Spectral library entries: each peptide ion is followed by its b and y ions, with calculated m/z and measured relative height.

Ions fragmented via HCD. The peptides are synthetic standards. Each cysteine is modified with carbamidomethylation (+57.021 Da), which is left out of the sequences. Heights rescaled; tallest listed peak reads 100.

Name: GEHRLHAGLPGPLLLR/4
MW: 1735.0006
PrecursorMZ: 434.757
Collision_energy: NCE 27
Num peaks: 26
175.119 7 y1
201.147 1 y3 2+
288.203 13 y2
306.216 23 y5 2+
324.130 1 b3
356.861 1 b10 3+
365.691 2 b6 2+
375.869 1 b11 3+
383.253 2 y7 2+
401.209 3 b7 2+
401.287 43 y3
429.720 17 b8 2+
480.231 1 b4
486.262 57 b9 2+
514.371 32 y4
534.789 3 b10 2+
563.299 100 b11 2+
593.315 1 b5
611.424 10 y5
611.826 1 b12 2+
668.445 6 y6
730.374 2 b6
765.498 1 y7
801.411 1 b7
858.433 1 b8
971.517 4 b9

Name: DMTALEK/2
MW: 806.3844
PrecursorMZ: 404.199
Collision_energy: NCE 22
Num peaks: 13
147.113 5 y1
247.075 17 b2
276.155 6 y2
281.166 2 y5 2+
346.686 5 y6 2+
348.122 3 b3
389.239 7 y3
419.159 1 b4
460.277 19 y4
532.244 1 b5
561.324 100 y5
661.286 1 b6
692.365 2 y6

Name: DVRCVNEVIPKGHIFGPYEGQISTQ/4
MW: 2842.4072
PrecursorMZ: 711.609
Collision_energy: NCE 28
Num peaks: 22
147.076 100 y1
215.103 3 b2
248.124 21 y2
437.198 4 b7 2+
486.732 8 b8 2+
543.274 5 b9 2+
633.320 3 y6
694.691 5 b18 3+
737.705 13 b19 3+
752.888 5 b13 2+
756.713 7 b20 3+
799.399 23 b21 3+
809.430 7 b14 2+
831.418 7 y15 2+
873.388 6 b7
879.944 11 y16 2+
882.964 5 b15 2+
911.475 6 b16 2+
936.486 7 y17 2+
972.457 10 b8
1085.541 11 b9
1198.594 6 b21 2+

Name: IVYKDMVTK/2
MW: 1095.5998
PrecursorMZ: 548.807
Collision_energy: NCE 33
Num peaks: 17
147.113 22 y1
213.160 30 b2
248.160 22 y2
310.176 2 b5 2+
347.229 7 y3
361.199 3 y6 2+
376.223 1 b3
442.731 28 y7 2+
478.269 16 y4
492.265 21 y8 2+
593.296 30 y5
619.345 4 b5
721.391 38 y6
750.385 7 b6
849.454 5 b7
884.455 100 y7
983.523 22 y8

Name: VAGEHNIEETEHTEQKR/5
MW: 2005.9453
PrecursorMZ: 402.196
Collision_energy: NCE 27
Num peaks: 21
171.113 15 b2
175.119 22 y1
216.140 5 y3 2+
331.185 7 y5 2+
343.509 8 y8 3+
399.714 52 y6 2+
431.272 12 y3
464.236 16 y7 2+
494.236 6 b5
514.760 69 y8 2+
550.933 36 y13 3+
560.315 17 y4
579.281 100 y9 2+
593.947 13 y14 3+
605.273 7 b11 2+
612.954 100 y15 3+
643.802 64 y10 2+
661.363 42 y5
700.344 11 y11 2+
757.366 12 y12 2+
798.422 18 y6

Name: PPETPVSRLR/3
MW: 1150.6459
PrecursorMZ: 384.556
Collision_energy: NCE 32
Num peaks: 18
175.119 13 y1
195.113 1 b2
266.172 1 y4 2+
288.203 3 y2
315.706 1 y5 2+
324.155 1 b3
364.232 24 y6 2+
414.756 46 y7 2+
425.203 4 b4
432.732 1 b8 2+
444.304 1 y3
479.277 27 y8 2+
527.804 100 y9 2+
531.336 3 y4
630.405 2 y5
727.457 14 y6
828.505 4 y7
957.548 3 y8